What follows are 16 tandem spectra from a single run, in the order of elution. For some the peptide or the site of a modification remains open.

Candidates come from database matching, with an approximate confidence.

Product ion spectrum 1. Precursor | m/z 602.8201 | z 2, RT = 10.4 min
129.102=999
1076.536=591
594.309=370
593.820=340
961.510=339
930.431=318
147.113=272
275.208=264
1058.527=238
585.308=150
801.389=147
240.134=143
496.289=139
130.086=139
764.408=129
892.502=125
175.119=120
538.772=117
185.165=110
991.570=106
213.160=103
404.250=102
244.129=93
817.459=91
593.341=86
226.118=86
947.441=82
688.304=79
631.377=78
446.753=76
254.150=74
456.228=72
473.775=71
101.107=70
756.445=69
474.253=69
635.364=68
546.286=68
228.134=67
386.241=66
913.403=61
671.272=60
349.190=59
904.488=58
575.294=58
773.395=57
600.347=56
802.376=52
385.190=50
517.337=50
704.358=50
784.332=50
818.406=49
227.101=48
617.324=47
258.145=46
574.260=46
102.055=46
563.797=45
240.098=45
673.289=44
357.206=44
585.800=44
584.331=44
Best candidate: KDGSWNIEKK
Match confidence: almost certain
Not ruled out: n/a
Theoretical neutral mass: 1203.6248 Da | Bonds covered: 9 of 9 | Organism: Akkermansia muciniphila | Order not fixed by the main ion series: none
Fragment matches:
129.10: y1-H2O
1076.54: y9
594.31: precursor-NH3^2
961.51: y8
930.43: b8
147.11: y1
275.21: y2
1058.53: b9
801.39: b7
240.13: int EK-H2O
130.09: y1-NH3
538.77: y9^2
404.25: y3
244.13: b2
817.46: y6
226.12: b2-H2O
688.30: b6
631.38: y5
101.11: a1
228.13: int NI
386.24: y3-H2O
913.40: b8-NH3
671.27: b6-NH3
904.49: y7
773.40: a7
517.34: y4
227.10: b2-NH3
258.15: int EK
574.26: b5
102.06: imm(E)
Probable co-eluting peptide: EQENSALEER, 2+, precursor 602.78. Ions: y1 175.12, y4 546.29, y5 617.32, y6 704.36, y8 947.44

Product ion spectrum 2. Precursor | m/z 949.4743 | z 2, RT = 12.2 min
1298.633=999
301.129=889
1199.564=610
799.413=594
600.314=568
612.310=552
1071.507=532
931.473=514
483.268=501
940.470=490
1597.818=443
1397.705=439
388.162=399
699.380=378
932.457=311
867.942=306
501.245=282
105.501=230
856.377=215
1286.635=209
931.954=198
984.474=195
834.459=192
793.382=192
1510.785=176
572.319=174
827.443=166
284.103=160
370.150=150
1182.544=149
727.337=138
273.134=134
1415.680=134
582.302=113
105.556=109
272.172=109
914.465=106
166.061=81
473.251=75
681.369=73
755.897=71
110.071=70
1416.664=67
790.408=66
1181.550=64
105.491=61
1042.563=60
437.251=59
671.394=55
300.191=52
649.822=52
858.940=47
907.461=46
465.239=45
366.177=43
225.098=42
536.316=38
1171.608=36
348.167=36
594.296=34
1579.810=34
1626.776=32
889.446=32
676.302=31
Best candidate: YHSLVVQSKEDEPNPR
Match confidence: almost certain
Not ruled out: n/a
Theoretical neutral mass: 1896.9330 Da | Bonds covered: 13 of 15 | Organism: Akkermansia muciniphila | Order not fixed by the main ion series: P13-N14, P15-R16
Fragment matches:
1298.63: y11
301.13: b2
1199.56: y10
799.41: y14^2
600.31: b5
612.31: y5
1071.51: y9
483.27: y4
940.47: precursor-H2O^2
1597.82: y14
1397.71: y12
388.16: b3
699.38: b6
867.94: y15^2
501.25: b4
856.38: y7
1286.64: b11
984.47: y8
1510.79: y13
572.32: a5
827.44: b7
370.15: b3-H2O
1182.54: y10-NH3
727.34: y6
273.13: a2
1415.68: b12
582.30: b5-H2O
272.17: y2
914.47: b8
473.25: a4
681.37: b6-H2O
755.90: y13^2
110.07: imm(H)
790.41: y14-H2O^2
1181.55: y10-H2O
1042.56: b9
437.25: int HSLV
300.19: int SLV
649.82: y11^2
858.94: y15-H2O^2
225.10: int HS
1171.61: b10
594.30: y5-H2O
1579.81: y14-H2O
1626.78: b14

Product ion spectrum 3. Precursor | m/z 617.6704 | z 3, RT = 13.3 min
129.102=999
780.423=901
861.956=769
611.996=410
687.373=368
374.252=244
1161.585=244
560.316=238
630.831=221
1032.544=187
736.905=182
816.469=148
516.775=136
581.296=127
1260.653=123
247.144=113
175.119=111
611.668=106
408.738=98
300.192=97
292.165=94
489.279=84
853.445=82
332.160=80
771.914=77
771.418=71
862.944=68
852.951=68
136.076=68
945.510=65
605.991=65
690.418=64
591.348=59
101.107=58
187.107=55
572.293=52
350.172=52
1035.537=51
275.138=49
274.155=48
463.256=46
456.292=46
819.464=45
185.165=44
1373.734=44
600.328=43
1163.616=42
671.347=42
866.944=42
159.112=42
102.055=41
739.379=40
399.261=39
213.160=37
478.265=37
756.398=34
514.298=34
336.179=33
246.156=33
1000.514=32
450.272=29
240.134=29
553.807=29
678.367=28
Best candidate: KYSVLVESEKQADKAR
Match confidence: almost certain
Not ruled out: n/a
Theoretical neutral mass: 1849.9898 Da | Bonds covered: 14 of 15 | Organism: Akkermansia muciniphila | Order not fixed by the main ion series: K10-Q11
Fragment matches:
780.42: y14^2
861.96: y15^2
612.00: precursor-NH3^3
687.37: y12^2
374.25: y3
1161.59: y10
560.32: y5
630.83: y11^2
1032.54: y9
736.91: y13^2
816.47: y7
516.78: y9^2
581.30: y10^2
1260.65: y11
175.12: y1
611.67: precursor-H2O^3
408.74: y7^2
300.19: int SVL
292.17: b2
489.28: y4
853.45: y15-NH3^2
332.16: int YSV-H2O
771.91: y14-NH3^2
771.42: y14-H2O^2
852.95: y15-H2O^2
136.08: imm(Y)
945.51: y8
690.42: b6
591.35: b5
101.11: a1
187.11: int SV
572.29: y10-H2O^2
350.17: int YSV
1035.54: b9
275.14: b2-NH3
274.16: b2-H2O
463.26: int YSVL
819.46: b7
185.17: int VL-CO
1373.73: y12
671.35: y6-NH3
159.11: int SV-CO
102.06: imm(E)
739.38: b13^2
399.26: int SVLV
213.16: int VL
478.27: b4
336.18: y6-NH3^2
246.16: y2
450.27: a4
678.37: y12-H2O^2

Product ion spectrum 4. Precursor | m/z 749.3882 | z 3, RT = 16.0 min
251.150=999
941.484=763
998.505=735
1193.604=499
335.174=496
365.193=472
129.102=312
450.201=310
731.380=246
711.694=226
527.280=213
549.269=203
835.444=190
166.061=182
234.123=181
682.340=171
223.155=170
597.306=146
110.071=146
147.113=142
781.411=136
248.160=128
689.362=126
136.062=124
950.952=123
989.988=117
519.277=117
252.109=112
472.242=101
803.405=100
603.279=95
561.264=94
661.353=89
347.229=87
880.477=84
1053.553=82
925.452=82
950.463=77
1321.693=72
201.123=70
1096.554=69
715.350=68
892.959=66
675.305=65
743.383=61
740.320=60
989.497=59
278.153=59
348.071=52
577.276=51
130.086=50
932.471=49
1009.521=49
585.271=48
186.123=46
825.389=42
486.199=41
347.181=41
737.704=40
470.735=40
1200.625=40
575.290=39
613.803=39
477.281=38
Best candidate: LHNPDYGKKPSEVVYGDVTK
Match confidence: almost certain
Not ruled out: n/a
Theoretical neutral mass: 2245.1379 Da | Bonds covered: 16 of 19 | Organism: Akkermansia muciniphila | Order not fixed by the main ion series: P4-D5, Y6-K8
Fragment matches:
251.15: b2
941.48: y17^2
998.51: y18^2
1193.60: y11
365.19: b3
129.10: y1-H2O
711.69: y19^3
527.28: b9^2
835.44: y15^2
682.34: y6
223.16: a2
597.31: y11^2
110.07: imm(H)
147.11: y1
781.41: y7
248.16: y2
689.36: int PDYGKK
989.99: y18-NH3^2
519.28: y5
252.11: int HN
561.26: int PDYGK
661.35: y12^2
347.23: y3
880.48: y8
1053.55: b9
925.45: b8
950.46: b17^2
1321.69: y12
201.12: int VT
1096.55: y10
892.96: b16^2
743.38: precursor-H2O^3
989.50: y18-H2O^2
577.28: b5
130.09: y1-NH3
932.47: y17-H2O^2
1009.52: y9
186.12: int GK
347.18: b3-H2O
477.28: int YGKK

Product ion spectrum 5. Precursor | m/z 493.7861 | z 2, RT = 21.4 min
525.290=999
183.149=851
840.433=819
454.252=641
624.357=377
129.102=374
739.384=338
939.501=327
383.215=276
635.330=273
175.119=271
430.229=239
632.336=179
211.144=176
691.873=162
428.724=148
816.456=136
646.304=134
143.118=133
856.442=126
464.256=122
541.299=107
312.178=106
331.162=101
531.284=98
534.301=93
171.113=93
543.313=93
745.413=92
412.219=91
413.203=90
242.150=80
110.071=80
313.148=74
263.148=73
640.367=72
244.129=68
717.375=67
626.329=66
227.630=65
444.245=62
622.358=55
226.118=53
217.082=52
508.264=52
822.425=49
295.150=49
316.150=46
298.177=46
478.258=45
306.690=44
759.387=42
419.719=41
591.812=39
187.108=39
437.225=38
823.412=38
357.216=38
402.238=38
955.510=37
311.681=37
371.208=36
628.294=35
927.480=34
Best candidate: GIALTAEGVR
Match confidence: highly likely
Not ruled out: n/a
Theoretical neutral mass: 985.5556 Da | Bonds covered: 5 of 9 | Organism: Akkermansia muciniphila | Order not fixed by the main ion series: G1-I2, A6-V9
Fragment matches:
175.12: y1
632.34: y6
816.46: y8
143.12: a2
531.28: y5
171.11: b2
745.41: y7
242.15: b3

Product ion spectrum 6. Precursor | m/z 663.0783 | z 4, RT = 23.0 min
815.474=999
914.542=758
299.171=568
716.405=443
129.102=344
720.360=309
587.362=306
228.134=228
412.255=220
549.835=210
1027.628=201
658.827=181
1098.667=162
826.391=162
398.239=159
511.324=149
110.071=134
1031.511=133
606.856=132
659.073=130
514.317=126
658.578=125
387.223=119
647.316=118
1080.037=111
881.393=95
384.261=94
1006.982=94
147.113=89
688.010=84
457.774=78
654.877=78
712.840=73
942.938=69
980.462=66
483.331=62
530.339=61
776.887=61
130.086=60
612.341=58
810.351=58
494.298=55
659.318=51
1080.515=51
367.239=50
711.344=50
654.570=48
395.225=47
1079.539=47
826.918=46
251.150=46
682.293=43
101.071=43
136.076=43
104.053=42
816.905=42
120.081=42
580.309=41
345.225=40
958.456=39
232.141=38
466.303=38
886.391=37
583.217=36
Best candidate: EGNYHVQAVVKMPNQKDMFASQK
Match confidence: highly likely
Not ruled out: n/a
Theoretical neutral mass: 2648.2839 Da | Bonds covered: 7 of 22 | Organism: Akkermansia muciniphila | Order not fixed by the main ion series: E1-V10, P13-K16, F19-Q22
Fragment matches:
129.10: y1-H2O
658.83: precursor-NH3^4
826.39: y7
110.07: imm(H)
659.07: precursor-NH3^4 13C
658.58: precursor-H2O^4
647.32: y11^2
881.39: b8-H2O
147.11: y1
712.84: y12^2
980.46: b9-H2O
776.89: y13^2
130.09: y1-NH3
810.35: b7-H2O
659.32: precursor-NH3^4 13C2
1080.52: b10-NH3
711.34: y6
1079.54: b10-H2O
682.29: b6-H2O
101.07: imm(Q)
136.08: imm(Y)
104.05: imm(M)
120.08: imm(F)
580.31: y5
583.22: b5-H2O
Probable co-eluting peptide: LNALVVEGGKLGR, 2+, precursor 663.40. Ions: b2 228.13, y2 232.14, b3 299.17, y3 345.23, b4 412.26, b5 511.32, y5 530.34, y6 587.36, y7 716.41, y8 815.47, y9 914.54, y10 1027.63, y11 1098.67

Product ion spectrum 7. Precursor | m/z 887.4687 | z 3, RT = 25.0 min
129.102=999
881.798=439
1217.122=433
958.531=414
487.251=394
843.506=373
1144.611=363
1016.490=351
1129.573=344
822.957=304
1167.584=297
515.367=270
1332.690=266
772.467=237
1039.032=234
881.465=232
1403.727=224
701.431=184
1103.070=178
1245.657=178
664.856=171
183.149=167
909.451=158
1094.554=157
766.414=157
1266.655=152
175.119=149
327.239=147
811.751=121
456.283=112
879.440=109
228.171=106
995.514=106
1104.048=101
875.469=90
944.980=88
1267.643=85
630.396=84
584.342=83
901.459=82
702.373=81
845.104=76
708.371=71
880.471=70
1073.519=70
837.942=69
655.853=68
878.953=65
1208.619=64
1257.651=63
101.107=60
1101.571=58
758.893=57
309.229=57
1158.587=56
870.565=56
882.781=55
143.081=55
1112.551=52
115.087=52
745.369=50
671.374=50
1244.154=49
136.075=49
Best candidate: KVVEQSTEDIKASTWDAAADKVIR
Match confidence: almost certain
Not ruled out: n/a
Theoretical neutral mass: 2659.3817 Da | Bonds covered: 20 of 23 | Organism: Akkermansia muciniphila | Order not fixed by the main ion series: T7-E8, K21-I23
Fragment matches:
881.80: precursor-NH3^3
1217.12: y22^2
958.53: y9
843.51: y8
1144.61: y10
1016.49: b9
1129.57: b10
822.96: y15^2
1167.58: y21^2
515.37: y4
1332.69: y12
772.47: y7
1039.03: y19^2
881.47: precursor-H2O^3
1403.73: y13
701.43: y6
1103.07: y20^2
1245.66: y11
664.86: b12^2
909.45: b16^2
1094.55: y20-NH3^2
766.41: y14^2
1266.66: y23^2
175.12: y1
327.24: b3
811.75: y22^3
456.28: b4
228.17: b2
995.51: y18^2
630.40: y5
584.34: b5
901.46: b8
702.37: y13^2
708.37: b13^2
880.47: y16^2
1073.52: b20^2
655.85: b12-H2O^2
101.11: a1
758.89: b14^2
309.23: b3-H2O
1158.59: y21-H2O^2
143.08: int AA
1112.55: b10-NH3
115.09: int AA-CO
671.37: b6

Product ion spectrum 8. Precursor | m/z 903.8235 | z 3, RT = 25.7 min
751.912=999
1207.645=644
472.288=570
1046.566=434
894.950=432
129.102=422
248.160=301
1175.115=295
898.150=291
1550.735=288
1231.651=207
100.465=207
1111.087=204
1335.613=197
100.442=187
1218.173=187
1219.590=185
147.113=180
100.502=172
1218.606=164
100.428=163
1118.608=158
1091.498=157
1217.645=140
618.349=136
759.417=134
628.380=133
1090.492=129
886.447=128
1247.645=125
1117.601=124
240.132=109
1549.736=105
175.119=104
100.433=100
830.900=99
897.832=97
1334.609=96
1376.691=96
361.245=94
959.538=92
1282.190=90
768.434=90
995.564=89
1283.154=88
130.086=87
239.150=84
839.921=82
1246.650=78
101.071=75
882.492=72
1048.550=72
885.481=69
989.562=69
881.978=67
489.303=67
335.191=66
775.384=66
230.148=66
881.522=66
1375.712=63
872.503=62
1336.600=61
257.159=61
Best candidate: RILEQAGINPDIRTGQLTDEQLTK
Match confidence: highly likely
Not ruled out: n/a
Theoretical neutral mass: 2708.4457 Da | Bonds covered: 10 of 23 | Organism: Akkermansia muciniphila | Order not fixed by the main ion series: R1-G7, P10-D11, I12-Q16, L17-D19
Fragment matches:
751.91: y13^2
1207.65: b11
1046.57: b19^2
129.10: y1-H2O
248.16: y2
1175.12: b21^2
898.15: precursor-NH3^3
1231.65: b22^2
1111.09: b20^2
147.11: y1
618.35: y5
897.83: precursor-H2O^3
361.25: y3
1282.19: b23^2
768.43: b7
995.56: b9
130.09: y1-NH3
101.07: imm(Q)
881.98: b16^2
489.30: y4
230.15: y2-H2O
881.52: b8

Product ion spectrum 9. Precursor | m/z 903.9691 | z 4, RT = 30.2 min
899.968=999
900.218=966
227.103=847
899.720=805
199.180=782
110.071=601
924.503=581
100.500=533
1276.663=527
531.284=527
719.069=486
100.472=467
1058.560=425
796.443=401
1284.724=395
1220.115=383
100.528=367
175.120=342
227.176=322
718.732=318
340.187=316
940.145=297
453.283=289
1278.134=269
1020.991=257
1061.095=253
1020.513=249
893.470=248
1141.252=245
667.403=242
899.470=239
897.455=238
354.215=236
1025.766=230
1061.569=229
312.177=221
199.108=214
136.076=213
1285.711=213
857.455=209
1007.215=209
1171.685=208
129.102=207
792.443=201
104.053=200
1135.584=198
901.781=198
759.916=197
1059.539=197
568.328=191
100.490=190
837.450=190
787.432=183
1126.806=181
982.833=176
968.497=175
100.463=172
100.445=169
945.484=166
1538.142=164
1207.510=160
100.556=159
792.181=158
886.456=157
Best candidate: STMEEPTEGLRVELRPVDSGLAALHQEVQKHR
Match confidence: highly likely
Not ruled out: n/a
Theoretical neutral mass: 3611.8478 Da | Bonds covered: 10 of 31 | Organism: Akkermansia muciniphila | Order not fixed by the main ion series: S1-E13, L14-D18, S19-A23, Q29-K30
Fragment matches:
899.97: precursor-NH3^4 13C
900.22: precursor-NH3^4 13C2
899.72: precursor-NH3^4
110.07: imm(H)
924.50: y7
1276.66: b24^2
531.28: y8^2
719.07: y19^3 13C
796.44: y6
1220.12: b23^2
175.12: y1
718.73: y19^3
1020.51: b18^2
667.40: y5
899.47: precursor-H2O^4
1061.57: y8
312.18: y2
104.05: imm(M)
568.33: y4
787.43: y14^2
982.83: b27^3

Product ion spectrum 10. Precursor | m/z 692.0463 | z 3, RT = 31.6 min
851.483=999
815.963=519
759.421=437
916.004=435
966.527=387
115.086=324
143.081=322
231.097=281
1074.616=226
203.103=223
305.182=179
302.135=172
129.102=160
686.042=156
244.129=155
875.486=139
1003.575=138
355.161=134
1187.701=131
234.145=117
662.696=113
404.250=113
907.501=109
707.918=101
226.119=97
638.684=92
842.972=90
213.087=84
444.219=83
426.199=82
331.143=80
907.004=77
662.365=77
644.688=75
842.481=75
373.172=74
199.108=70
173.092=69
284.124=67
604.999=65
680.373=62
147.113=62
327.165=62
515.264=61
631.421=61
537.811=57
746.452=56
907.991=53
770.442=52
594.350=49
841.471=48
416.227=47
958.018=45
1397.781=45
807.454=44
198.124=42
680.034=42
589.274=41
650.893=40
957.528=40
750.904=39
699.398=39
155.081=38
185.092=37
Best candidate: AATEALCNLLAKEDKVVASK
Match confidence: almost certain
Not ruled out: n/a
Theoretical neutral mass: 2073.1140 Da | Bonds covered: 15 of 19 | Organism: Akkermansia muciniphila | Order not fixed by the main ion series: E13-V16
Fragment matches:
851.48: y16^2
815.96: y15^2
759.42: y14^2
916.00: y17^2
966.53: y18^2
115.09: a2
143.08: b2
231.10: int TE
1074.62: y10
203.10: int TE-CO
305.18: y3
302.14: int ATE
129.10: y1-H2O
686.04: precursor-H2O^3
244.13: b3
875.49: y8
1003.58: y9
355.16: b4-H2O
1187.70: y11
234.15: y2
404.25: y4
907.50: y17-H2O^2 13C
707.92: y13^2
226.12: b3-H2O
842.97: y16-NH3^2
213.09: int TE-H2O
426.20: b5-H2O
331.14: int LCN
907.00: y17-H2O^2
644.69: y18^3
842.48: y16-H2O^2
373.17: b4
173.09: int AT
284.12: int ATE-H2O
147.11: y1
537.81: y10^2
594.35: y11^2
958.02: y18-NH3^2
807.45: y15-NH3^2
650.89: y12^2
957.53: y18-H2O^2
750.90: y14-NH3^2
699.40: y13-NH3^2
155.08: int AT-H2O

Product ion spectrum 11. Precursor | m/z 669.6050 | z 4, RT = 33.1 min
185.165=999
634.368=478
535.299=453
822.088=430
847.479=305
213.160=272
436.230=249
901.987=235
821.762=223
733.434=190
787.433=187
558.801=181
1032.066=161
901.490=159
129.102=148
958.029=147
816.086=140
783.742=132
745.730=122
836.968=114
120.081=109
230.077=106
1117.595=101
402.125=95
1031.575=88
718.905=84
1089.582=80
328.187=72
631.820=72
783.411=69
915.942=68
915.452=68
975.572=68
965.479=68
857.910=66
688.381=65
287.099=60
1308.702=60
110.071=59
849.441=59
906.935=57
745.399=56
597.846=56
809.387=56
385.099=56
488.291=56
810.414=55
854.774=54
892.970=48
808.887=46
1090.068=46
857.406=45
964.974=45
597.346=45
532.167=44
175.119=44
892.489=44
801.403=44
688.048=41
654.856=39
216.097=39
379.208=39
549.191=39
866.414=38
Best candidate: LVDNGDFLEVHKDFAKNVVVGFGR
Match confidence: almost certain
Not ruled out: n/a
Theoretical neutral mass: 2674.3867 Da | Bonds covered: 20 of 23 | Organism: Akkermansia muciniphila | Order not fixed by the main ion series: G5-D6, F14-A15, F22-G23
Fragment matches:
185.17: a2
634.37: y6
535.30: y5
847.48: y8
213.16: b2
436.23: y4
901.99: y16^2 13C
733.43: y7
787.43: y14^2
901.49: y16^2
958.03: y17^2
783.74: y21^3 13C
745.73: y20^3 13C
836.97: y15^2
120.08: imm(F)
230.08: int DN
1117.60: y20^2
402.13: int DNGD
1031.58: y18^2
718.91: y13^2
328.19: b3
783.41: y21^3
975.57: y9
688.38: y18^3 13C
287.10: int DNG
1308.70: y12
110.07: imm(H)
745.40: y20^3
597.85: y11^2 13C
488.29: y9^2
854.77: y23^3
892.97: y16-NH3^2
857.41: b8-NH3
597.35: y11^2
175.12: y1
892.49: y16-H2O^2
688.05: y18^3
654.86: y12^2
379.21: y3

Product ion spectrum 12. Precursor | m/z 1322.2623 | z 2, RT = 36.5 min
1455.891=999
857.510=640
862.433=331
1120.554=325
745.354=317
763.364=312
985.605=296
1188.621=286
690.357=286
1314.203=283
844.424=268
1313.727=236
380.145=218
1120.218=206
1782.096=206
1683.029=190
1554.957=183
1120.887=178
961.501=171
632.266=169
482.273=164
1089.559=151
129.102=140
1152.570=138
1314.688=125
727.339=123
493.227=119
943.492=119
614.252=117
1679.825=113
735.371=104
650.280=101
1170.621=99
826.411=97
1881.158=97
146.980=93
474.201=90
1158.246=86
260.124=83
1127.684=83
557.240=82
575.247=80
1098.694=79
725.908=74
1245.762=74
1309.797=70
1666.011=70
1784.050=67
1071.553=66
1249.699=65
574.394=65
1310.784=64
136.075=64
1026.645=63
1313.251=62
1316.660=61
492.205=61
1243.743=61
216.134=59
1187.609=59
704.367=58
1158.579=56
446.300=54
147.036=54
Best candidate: SATMTTGLVVQVPLFIKPGEKISVK
Match confidence: almost certain
Not ruled out: n/a
Theoretical neutral mass: 2642.5081 Da | Bonds covered: 14 of 24 | Organism: Akkermansia muciniphila | Order not fixed by the main ion series: S1-T3, M4-T5, T6-G7, P13-L14, P18-E20, I22-K25
Fragment matches:
1455.89: y13
857.51: y8
862.43: b9
745.35: b8-H2O
763.36: b8
985.61: y9
1188.62: b12
844.42: b9-H2O
1313.73: precursor-NH3^2
1782.10: y16
1683.03: y15
1554.96: y14
961.50: b10
632.27: b7-H2O
1089.56: b11
129.10: y1-H2O
943.49: b10-H2O
735.37: a8
650.28: b7
1170.62: b12-H2O
1881.16: y17
474.20: b5-H2O
260.12: b3
575.25: b6-H2O
1098.69: y10
1245.76: y11
1666.01: y15-NH3
1071.55: b11-H2O
574.39: y5
1313.25: precursor-H2O^2
492.21: b5
446.30: y4

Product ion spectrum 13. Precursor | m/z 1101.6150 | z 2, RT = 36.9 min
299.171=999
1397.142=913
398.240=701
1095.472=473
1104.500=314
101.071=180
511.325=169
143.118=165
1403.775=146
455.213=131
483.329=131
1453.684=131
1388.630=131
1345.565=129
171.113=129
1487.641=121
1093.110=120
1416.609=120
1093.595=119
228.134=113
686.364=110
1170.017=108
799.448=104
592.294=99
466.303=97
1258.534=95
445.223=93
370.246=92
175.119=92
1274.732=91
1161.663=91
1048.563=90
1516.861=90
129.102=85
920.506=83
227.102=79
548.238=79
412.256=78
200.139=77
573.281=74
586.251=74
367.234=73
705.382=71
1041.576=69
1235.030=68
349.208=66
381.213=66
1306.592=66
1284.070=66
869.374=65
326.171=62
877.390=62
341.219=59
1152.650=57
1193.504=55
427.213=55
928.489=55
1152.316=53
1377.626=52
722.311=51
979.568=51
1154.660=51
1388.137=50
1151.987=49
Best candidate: MNKAQLIELIQSKLGADTTK
Match confidence: almost certain
Not ruled out: n/a
Theoretical neutral mass: 2201.2090 Da | Bonds covered: 11 of 19 | Organism: Akkermansia muciniphila | Order not fixed by the main ion series: M1-A4, S12-K13, G15-D17, T18-K20
Fragment matches:
101.07: imm(Q)
1403.78: y13
686.36: b6
799.45: b7
592.29: y6
445.22: b4
1274.73: y12
1048.56: y10
1516.86: y14
129.10: y1-H2O
920.51: y9
573.28: b5
705.38: y7
1041.58: b9
349.21: y3
427.21: b4-H2O
928.49: b8
1154.66: b10

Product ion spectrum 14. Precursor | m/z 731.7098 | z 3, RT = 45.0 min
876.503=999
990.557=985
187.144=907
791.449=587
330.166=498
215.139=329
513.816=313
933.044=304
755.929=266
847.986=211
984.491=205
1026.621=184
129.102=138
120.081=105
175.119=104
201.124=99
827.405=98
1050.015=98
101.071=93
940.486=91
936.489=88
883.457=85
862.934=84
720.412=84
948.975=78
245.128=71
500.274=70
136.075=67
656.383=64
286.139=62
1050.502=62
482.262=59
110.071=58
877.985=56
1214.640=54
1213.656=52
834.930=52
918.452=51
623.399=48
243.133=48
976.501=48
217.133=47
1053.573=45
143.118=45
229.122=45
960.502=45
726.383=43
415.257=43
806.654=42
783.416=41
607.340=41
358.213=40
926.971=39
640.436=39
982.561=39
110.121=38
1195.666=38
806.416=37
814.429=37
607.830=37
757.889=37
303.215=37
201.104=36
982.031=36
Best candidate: ELVQFDFTPDKVIDEIER
Match confidence: about even
Not ruled out: n/a
Fragment matches:
215.14: a2
120.08: imm(F)
175.12: y1
101.07: imm(Q)
936.49: b16-H2O^2
1213.66: y10
243.13: b2
757.89: b13-H2O^2
Probable co-eluting peptide: TIDIGIAAQVADGVMVPVLRR, 3+, precursor 732.08. Ions: b3 330.17, b5 500.27, b10 982.56, y9 1026.62

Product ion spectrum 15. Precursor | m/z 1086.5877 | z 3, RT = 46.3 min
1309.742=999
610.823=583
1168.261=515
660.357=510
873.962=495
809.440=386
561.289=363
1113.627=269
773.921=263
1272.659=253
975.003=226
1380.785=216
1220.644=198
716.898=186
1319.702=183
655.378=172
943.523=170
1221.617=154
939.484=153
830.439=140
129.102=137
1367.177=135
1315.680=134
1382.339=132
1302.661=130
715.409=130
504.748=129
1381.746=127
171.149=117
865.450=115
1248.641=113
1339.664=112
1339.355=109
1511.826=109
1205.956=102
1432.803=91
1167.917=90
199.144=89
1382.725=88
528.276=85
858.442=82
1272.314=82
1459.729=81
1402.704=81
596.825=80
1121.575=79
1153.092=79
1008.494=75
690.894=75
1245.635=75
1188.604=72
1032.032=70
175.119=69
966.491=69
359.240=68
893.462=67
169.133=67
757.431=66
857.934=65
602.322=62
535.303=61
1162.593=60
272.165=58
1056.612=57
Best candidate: AVSNRHIDDLVVLNAEMAPVGIIDLQDLAR
Match confidence: almost certain
Not ruled out: n/a
Theoretical neutral mass: 3256.7238 Da | Bonds covered: 19 of 29 | Organism: Akkermansia muciniphila | Order not fixed by the main ion series: A1-D8, P19-V20, Q26-D27, L28-A29
Fragment matches:
1309.74: y12
610.82: b11^2
660.36: b12^2
873.96: b16^2
809.44: b15^2
561.29: b10^2
1113.63: y10
773.92: b14^2
975.00: b18^2
1380.79: y13
1220.64: b11
716.90: b13^2
1319.70: b12
655.38: y12^2
943.52: y8
939.48: b17^2
830.44: y7
715.41: y6
504.75: b9^2
171.15: int VV-CO
865.45: b16-NH3^2
1511.83: y14
1432.80: b13
199.14: int VV
1121.58: b10
1008.49: b9
690.89: y13^2
175.12: y1
966.49: b18-NH3^2
359.24: y3
893.46: b8
602.32: y5
1056.61: y9

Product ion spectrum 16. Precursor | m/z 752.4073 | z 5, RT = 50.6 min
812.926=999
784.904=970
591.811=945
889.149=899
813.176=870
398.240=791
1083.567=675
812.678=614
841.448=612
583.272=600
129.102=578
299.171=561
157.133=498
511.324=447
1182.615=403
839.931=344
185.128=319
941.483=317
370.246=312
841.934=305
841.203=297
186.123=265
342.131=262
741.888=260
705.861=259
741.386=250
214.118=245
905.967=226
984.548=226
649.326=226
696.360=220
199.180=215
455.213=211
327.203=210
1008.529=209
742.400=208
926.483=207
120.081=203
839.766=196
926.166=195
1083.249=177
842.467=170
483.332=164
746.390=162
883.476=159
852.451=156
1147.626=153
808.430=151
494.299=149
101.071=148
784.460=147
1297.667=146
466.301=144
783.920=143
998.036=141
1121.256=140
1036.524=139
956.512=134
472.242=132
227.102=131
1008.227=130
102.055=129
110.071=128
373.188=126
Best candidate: ALNVLPEDLQPFQKGLIAEISALDPEDKYGFAKK
Match confidence: highly likely
Not ruled out: n/a
Theoretical neutral mass: 3756.9978 Da | Bonds covered: 16 of 33 | Organism: Akkermansia muciniphila | Order not fixed by the main ion series: A1-L2, P6-D8, L9-Q10, P11-L16, P25-E26, D27-K34
Fragment matches:
784.90: y14^2
591.81: y10^2
889.15: y24^3
398.24: b4
841.45: y15^2
583.27: int PEDLQ
129.10: y1-H2O
299.17: b3
157.13: a2
511.32: b5
1182.62: y10
185.13: b2
941.48: y17^2
370.25: a4
186.12: int KG
342.13: int PED
741.89: y13^2 13C
705.86: y12^2
741.39: y13^2
214.12: int NV
905.97: y16^2
649.33: y11^2
455.21: int LPED
327.20: int LNV
120.08: imm(F)
1083.25: y29^3
483.33: a5
852.45: b8
494.30: b5-NH3
101.07: imm(Q)
998.04: y18^2
956.51: y8
227.10: int PE
102.06: imm(E)
373.19: int QPF

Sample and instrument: The sample is from Akkermansia muciniphila ATCC BAA-835. Enzymatic digestion was performed using trypsin. The mass spectrometer used was Orbitrap Exploris 480, with HCD as the fragmentation method.